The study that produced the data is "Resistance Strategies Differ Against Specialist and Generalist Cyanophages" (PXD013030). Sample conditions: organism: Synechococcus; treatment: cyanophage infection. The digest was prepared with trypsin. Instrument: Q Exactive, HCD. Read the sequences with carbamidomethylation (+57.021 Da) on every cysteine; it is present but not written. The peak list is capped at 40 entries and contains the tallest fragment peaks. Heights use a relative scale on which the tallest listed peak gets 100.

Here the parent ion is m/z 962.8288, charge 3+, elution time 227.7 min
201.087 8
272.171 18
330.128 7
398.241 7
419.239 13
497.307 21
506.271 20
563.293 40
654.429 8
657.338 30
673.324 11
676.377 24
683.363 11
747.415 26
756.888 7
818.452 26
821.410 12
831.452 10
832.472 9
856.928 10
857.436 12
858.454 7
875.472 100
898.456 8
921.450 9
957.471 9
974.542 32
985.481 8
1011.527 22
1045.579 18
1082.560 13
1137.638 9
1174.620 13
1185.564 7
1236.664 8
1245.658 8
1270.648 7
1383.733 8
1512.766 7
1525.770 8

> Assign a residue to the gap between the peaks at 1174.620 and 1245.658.
Delta = 71.038; match: alanine (A) (residue mass 71.037).

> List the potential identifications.
IGVQVCPSGIASTLEEAEAVGAAIGSFPR (confidence 0.99)

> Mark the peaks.
int. EA: 201.087
y2: 272.171
int. EEA: 330.128
b4: 398.241
y3: 419.239
b5: 497.307
y4: 506.271
y5: 563.293
b6: 657.338
y6: 676.377
y7: 747.415
y8: 818.452
y9-NH3: 858.454
y9: 875.472
y10: 974.542
b10: 1011.527
y11: 1045.579
b11: 1082.560
y12: 1174.620
y13: 1245.658
b13: 1270.648
b14: 1383.733
b15: 1512.766

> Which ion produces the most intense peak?
Peak m/z 875.472 -> y9: the last 9 residues (GAAIGSFPR), charge 1+.